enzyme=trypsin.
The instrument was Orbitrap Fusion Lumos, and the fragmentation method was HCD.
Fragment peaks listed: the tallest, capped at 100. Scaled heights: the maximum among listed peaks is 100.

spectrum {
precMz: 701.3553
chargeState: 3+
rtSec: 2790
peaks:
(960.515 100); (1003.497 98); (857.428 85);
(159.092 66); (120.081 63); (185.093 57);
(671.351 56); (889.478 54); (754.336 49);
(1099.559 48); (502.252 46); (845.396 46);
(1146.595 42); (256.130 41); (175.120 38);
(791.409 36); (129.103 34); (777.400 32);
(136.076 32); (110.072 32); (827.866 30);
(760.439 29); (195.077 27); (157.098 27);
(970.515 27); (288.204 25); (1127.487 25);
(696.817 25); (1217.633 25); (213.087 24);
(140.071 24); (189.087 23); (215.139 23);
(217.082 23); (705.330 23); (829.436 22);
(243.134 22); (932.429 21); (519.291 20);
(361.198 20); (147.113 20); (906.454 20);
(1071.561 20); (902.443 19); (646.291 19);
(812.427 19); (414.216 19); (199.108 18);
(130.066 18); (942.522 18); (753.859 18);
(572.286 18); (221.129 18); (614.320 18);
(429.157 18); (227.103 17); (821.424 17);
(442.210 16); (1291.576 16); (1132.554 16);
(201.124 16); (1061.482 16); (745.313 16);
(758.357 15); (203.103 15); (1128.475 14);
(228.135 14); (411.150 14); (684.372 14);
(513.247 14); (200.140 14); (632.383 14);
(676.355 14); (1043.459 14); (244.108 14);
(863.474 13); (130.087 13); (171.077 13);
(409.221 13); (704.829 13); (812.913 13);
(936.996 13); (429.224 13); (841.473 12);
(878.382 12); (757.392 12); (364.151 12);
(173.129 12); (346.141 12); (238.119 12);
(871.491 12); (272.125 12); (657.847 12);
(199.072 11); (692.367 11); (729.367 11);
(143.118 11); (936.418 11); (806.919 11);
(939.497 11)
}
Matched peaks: no ion series assigned
Assignment: not identified
Observed mass: 2101.044 Da